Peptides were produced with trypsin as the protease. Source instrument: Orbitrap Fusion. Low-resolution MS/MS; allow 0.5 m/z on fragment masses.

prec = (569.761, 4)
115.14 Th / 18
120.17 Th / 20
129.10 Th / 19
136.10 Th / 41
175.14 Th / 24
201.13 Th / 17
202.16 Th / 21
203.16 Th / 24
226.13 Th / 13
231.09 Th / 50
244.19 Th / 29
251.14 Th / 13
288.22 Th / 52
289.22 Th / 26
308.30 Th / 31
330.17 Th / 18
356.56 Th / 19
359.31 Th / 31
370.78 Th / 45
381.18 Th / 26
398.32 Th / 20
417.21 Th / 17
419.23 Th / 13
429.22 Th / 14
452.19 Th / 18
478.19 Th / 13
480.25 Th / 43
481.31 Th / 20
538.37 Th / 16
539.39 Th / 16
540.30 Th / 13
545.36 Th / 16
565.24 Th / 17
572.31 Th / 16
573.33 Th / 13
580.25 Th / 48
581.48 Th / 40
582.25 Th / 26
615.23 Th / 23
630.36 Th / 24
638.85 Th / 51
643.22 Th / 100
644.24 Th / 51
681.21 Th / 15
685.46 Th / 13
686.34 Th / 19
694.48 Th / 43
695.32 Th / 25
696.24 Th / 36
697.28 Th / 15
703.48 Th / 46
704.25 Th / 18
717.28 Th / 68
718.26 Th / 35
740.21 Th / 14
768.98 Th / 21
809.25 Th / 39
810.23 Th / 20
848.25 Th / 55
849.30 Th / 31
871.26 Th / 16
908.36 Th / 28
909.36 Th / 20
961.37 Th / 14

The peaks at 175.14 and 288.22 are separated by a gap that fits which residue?
The interval measures 113.08 and matches leucine or isoleucine (L/I), residue mass 113.08.

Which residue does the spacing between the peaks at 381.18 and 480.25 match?
Between the peaks lies a gap of 99.07, matching valine (V), for which the residue mass is 99.07.

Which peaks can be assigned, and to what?
175.14,y1
288.22,y2
417.21,y3
580.25,y4
717.28,y5
359.31,y5^2
848.25,y6
961.37,y7
538.37,y8^2
638.85,y10^2
703.48,y11^2
768.98,y12^2
244.19,b3
381.18,b4
480.25,b5
643.22,b6
370.78,b7^2
871.26,b8
226.13,b3-18
452.19,a5
565.24,prec-18^4
136.10,imm Y
644.24,b6 isotope
718.26,y5 isotope
849.30,y6 isotope

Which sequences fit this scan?
ADGHVYPMENSNLMHYEIR (prob. 0.99)

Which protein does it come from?
Ada2a-containing complex component 3, isoform D (Atac3, M9NFF9, Drosophila melanogaster), residues 15 to 33; it is shared, with other genes numbering 1.

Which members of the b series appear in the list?
b3, b4, b5, b6, b7 and b8.

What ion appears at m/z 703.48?
m/z 703.48 corresponds to y11^2, i.e. the last 11 residues (ENSNLMHYEIR), charge 2+.

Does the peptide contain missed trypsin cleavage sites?
Count: 0.